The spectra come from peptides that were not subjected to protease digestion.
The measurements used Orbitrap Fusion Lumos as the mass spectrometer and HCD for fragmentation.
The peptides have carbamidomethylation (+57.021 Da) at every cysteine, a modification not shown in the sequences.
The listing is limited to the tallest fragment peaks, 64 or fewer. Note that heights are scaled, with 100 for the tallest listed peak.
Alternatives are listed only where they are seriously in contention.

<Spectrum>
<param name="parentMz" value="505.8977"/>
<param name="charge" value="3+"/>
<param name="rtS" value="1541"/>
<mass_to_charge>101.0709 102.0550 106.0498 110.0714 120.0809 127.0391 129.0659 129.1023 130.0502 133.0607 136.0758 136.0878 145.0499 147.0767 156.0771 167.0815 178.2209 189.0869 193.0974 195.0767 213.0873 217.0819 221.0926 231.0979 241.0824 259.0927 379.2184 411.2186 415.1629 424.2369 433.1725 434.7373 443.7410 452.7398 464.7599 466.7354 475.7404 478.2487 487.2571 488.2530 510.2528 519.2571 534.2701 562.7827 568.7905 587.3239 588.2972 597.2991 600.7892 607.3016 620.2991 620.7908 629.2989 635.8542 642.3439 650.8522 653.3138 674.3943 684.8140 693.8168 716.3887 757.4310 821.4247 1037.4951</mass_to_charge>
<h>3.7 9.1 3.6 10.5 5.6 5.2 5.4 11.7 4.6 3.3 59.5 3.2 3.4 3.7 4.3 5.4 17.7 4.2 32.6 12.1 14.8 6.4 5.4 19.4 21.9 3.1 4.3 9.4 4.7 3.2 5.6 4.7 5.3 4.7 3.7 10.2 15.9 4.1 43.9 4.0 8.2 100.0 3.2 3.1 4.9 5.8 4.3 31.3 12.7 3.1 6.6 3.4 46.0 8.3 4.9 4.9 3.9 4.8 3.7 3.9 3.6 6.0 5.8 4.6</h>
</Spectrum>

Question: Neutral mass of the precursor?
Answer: Take the m/z, subtract 1.00728, multiply what remains by 3, and you get 1514.671 Da.

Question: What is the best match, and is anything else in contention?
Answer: EEGYSEM[Oxidation]GRKGGLS, near certain

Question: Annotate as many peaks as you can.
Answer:
- a1, 102.0550
- y1, 106.0498
- immonium Y, 136.0758
- internal-SE-28, 189.0869
- internal-GY-28, 193.0974
- internal-SE, 217.0819
- internal-GY, 221.0926
- a2, 231.0979
- b2-18, 241.0824
- b2, 259.0927
- y8-64^2+, 379.2184
- y8^2+, 411.2186
- y9-64^2+, 443.7410
- y9-18^2+, 466.7354
- y9^2+, 475.7404
- y10-64^2+, 487.2571
- y10-18^2+, 510.2528
- y10^2+, 519.2571
- y11-64^2+, 568.7905
- y12-64^2+, 597.2991
- y11^2+, 600.7892
- y12-18^2+, 620.2991
- y12-17^2+, 620.7908
- y12^2+, 629.2989
- y7, 674.3943
- y13-18^2+, 684.8140
- y13^2+, 693.8168
- y8-64, 757.4310
- y8, 821.4247
- y10, 1037.4951

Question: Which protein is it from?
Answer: Uncharacterized protein (LOC123412395, A0A8I6WGX0, Hordeum vulgare), residues 55 to 68; number of other genes with the same peptide: 1.

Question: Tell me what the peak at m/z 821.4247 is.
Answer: The peak at m/z 821.4247 is the ion y8, which here means the last 8 residues (MGRKGGLS), charge 1+.

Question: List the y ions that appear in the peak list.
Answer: y1, y7, y8, y9, y10, y11, y12 and y13.

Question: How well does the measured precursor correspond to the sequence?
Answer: A theoretical m/z of 505.8963 puts the error at +2.7 ppm.